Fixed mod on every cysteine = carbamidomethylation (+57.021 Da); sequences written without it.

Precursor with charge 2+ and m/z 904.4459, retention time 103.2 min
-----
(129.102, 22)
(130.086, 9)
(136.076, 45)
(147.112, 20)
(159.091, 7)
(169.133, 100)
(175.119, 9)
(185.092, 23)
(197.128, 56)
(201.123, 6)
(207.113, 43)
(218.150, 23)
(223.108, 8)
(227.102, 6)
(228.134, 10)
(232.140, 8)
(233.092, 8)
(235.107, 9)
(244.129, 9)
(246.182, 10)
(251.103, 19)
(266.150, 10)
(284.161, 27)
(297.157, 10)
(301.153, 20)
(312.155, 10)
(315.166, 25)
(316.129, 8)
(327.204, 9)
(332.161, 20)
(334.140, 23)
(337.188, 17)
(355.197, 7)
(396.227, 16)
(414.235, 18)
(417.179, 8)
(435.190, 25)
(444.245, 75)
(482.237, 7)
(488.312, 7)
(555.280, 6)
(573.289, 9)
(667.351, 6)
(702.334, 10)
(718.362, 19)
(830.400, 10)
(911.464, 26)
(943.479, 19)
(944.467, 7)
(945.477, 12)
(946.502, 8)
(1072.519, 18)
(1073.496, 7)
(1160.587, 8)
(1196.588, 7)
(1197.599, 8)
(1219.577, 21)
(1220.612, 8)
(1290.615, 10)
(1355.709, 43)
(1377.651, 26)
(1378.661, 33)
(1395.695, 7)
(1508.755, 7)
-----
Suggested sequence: SFPVSAFEIQEEPEAK - very likely, 90%
Chemical formula: C82H122N18O28
Theoretical neutral mass: 1806.8676 Da
Precursor error: +5.3 ppm
Share of listed intensity explained: 42%
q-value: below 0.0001
Order not fixed by the main ion series: S1-F2, P13-E14
Assignments:
444.25: y4
207.11: a2
1378.66: y12+i
284.16: internal PVS
1377.65: y12
435.19: internal SAFE
218.15: y2
129.10: y1-H2O
1219.58: y10
332.16: b3
147.11: y1
943.48: y8
718.36: b7-H2O
1072.52: y9
830.40: y7
1290.62: y11
702.33: y6
266.15: internal PVS-H2O
130.09: y1-NH3
573.29: y5
235.11: b2
355.20: internal PVSA
201.12: y2-NH3
555.28: y5-H2O

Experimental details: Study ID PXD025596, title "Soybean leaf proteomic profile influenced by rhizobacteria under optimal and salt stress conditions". Source organism: Glycine max. Recorded for this sample: material: leaf; setting: growth chamber, vermiculite; time: 28 days after planting. Proteolysis: trypsin. Analysis was carried out on Q Exactive HF.